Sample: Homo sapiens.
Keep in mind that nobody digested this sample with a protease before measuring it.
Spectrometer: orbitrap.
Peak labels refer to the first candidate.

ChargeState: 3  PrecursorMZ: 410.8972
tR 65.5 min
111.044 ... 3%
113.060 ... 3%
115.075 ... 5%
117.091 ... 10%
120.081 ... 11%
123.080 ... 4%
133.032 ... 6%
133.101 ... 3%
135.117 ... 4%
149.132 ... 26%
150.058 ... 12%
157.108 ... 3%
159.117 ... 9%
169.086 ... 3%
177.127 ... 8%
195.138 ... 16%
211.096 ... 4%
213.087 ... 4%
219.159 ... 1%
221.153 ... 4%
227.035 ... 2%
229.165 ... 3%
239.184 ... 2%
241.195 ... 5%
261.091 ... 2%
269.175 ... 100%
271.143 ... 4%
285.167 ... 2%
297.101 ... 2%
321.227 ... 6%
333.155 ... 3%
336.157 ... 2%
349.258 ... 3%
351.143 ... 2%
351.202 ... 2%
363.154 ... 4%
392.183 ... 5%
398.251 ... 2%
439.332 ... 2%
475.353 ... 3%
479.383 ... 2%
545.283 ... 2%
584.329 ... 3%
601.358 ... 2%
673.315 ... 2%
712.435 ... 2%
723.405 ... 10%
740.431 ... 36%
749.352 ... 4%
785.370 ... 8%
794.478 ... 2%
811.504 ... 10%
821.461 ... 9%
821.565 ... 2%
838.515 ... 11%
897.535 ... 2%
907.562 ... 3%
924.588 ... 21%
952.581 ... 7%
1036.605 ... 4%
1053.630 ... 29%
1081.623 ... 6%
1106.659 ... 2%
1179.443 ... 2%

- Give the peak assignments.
  740.43 is b5 | 1053.63 is a8 | 924.59 is a7 | 150.06 is y1 | 723.41 is b5-NH3 | 952.58 is b7 | 1081.62 is b8 | 392.18 is y3 | 584.33 is b4 | 398.25 is b3 | 712.44 is a5 | 285.17 is b2 | 261.09 is y2-H2O

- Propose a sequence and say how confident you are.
  RQLWRVLEM - 0.99

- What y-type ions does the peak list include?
  y1 and y3.

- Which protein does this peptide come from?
  Guanine nucleotide-binding protein-like 1 (GNL1, P36915), residues 179 to 187.